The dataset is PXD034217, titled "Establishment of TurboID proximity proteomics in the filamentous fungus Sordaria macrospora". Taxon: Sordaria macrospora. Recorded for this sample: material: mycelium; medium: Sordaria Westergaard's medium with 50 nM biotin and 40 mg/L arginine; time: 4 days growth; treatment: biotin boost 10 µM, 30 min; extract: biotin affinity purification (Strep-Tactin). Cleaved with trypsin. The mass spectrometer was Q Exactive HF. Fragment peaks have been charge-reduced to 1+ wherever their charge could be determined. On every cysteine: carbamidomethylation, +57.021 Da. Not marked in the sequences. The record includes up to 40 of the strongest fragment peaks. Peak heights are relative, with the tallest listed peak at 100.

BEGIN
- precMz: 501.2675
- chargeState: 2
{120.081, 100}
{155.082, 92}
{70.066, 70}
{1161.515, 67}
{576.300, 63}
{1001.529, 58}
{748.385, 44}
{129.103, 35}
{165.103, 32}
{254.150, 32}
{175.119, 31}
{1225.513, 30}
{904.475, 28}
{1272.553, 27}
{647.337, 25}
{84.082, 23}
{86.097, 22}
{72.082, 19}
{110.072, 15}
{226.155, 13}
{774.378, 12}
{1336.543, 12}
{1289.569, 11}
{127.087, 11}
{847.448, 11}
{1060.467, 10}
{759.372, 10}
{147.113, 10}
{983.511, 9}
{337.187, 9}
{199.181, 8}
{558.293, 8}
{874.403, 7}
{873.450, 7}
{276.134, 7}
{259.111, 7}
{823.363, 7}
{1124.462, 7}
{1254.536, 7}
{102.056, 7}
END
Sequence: PGVTAPSGTSK
Match probability: 99%
Modifications: none | Formula: C42H72N12O16 | Calculated monoisotopic mass: 1000.5189 Da | Mass error: +1.5 ppm | Cleavages seen: 6 of 10 | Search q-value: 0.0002 | Protein match: Putative trihydroxynaphthalene reductase (tih, A7DWM6) | Position in protein: 2-12 | Taxon: Sordaria macrospora | Observed mass: 1000.520 Da | Order not fixed by the main ion series: P6-S10
Explained peaks: 155.082 (b2); 70.066 (imm(P)); 576.300 (y6); 1001.529 (precursor); 748.385 (y8); 129.103 (y1-18); 254.150 (b3); 904.475 (y10); 647.337 (y7); 84.082 (imm(K-17)); 72.082 (imm(V)); 226.155 (a3); 127.087 (a2); 847.448 (y9); 147.113 (y1); 337.187 (b4-18); 558.293 (y6-18)